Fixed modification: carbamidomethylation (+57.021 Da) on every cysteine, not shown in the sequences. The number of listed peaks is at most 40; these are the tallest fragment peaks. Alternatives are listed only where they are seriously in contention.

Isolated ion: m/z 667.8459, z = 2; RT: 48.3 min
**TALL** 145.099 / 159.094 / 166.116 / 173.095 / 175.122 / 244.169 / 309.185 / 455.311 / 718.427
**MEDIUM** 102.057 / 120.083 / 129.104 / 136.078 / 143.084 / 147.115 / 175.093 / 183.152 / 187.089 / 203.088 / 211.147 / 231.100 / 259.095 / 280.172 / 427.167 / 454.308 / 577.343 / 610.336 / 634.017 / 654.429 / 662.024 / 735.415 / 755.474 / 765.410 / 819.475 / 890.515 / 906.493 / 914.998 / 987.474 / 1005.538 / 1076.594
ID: EEWATPTM(+15.99)IIK
Estimated probability: 0.99
Not ruled out: none
Modified residues: oxidation on M8 | Calculated monoisotopic mass: 1333.6588 Da | Mass error: +13.8 ppm | Share of listed intensity explained: 34% | Cleavages seen: 5 of 10 | Source protein: D-alanyl carrier protein (dltC, A0A1D2LEP9) | Order not fixed by the main ion series: P6-I10
Fragment assignments:
a(1): 102.057
y(1)-H2O: 129.104
y(1): 147.115
Imm-W: 159.094
a(2): 231.100
b(2): 259.095
b(3)-H2O: 427.167
y(6)-CH4SO: 654.429
y(6): 718.427
y(7)-CH4SO: 755.474
y(7): 819.475
y(8): 890.515
y(9): 1076.594

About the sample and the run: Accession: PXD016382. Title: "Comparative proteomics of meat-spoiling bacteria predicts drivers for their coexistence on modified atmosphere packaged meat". Recorded for this sample: material: bacterial cells; medium: meat simulation medium; time: exponential growth phase. Proteolysis was carried out with trypsin. Run on Q Exactive HF-X, fragmented with HCD.